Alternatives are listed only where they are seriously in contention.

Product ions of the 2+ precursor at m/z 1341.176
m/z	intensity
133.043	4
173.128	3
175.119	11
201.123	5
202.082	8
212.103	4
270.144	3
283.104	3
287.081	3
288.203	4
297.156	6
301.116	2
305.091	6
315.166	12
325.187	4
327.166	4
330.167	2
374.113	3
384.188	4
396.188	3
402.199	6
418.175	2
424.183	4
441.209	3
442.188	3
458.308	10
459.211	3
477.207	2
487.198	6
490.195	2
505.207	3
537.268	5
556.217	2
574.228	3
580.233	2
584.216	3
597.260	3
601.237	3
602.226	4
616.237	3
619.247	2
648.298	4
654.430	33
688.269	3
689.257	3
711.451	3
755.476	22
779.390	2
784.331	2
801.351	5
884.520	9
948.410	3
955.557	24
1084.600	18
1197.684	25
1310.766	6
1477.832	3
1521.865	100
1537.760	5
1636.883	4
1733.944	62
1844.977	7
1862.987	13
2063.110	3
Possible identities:
- NSLSGC[+57.0215]SIEPDPNILEAETPVGLIR: 0.99
Explained intensity: 87%; Cleavages seen: 18 of 24; Measured neutral mass: 2680.337 Da
Fragment ions: 1521.865 = y14 | 1733.944 = y16 | 654.430 = y6 | 1197.684 = y11 | 955.557 = y9 | 755.476 = y7 | 1084.600 = y10 | 1862.987 = y17 | 315.166 = b3 | 175.119 = y1 | 458.308 = y4 | 884.520 = y8 | 202.082 = b2 | 1844.977 = y17-H2O | 1310.766 = y12 | 305.091 = int. SGC[+57.0215] | 402.199 = b4 | 297.156 = b3-H2O | 201.123 = int. SL | 537.268 = int. PDPNI | 801.351 = b8-H2O | 325.187 = int. PNI | 133.043 = immonium C(cam) | 602.226 = b6-NH3 | 288.203 = y2 | 212.103 = int. PN | 1636.883 = y15 | 384.188 = b4-H2O | 424.183 = int. PDPN | 2063.110 = y19 | 948.410 = b9 | 441.209 = b5-H2O | 287.081 = int. SGC[+57.0215]-H2O | 688.269 = b7-H2O | 689.257 = b7-NH3 | 173.128 = int. SL-CO | 601.237 = b6-H2O | 619.247 = b6 | 418.175 = int. LSGC[+57.0215] | 330.167 = int. SIE | 490.195 = int. C[+57.0215]SIE

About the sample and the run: The study's record names Spodoptera frugiperda and Trichoplusia ni. Conditions of this sample: strain: Sf21; material: cells; extract: tryptic peptides, high pH reversed-phase prefractionated; method: MaxQuant Andromeda peak list, HCD FTMS. The digesting enzyme was trypsin. The software merged each recognised isotope cluster into one peak at charge 1.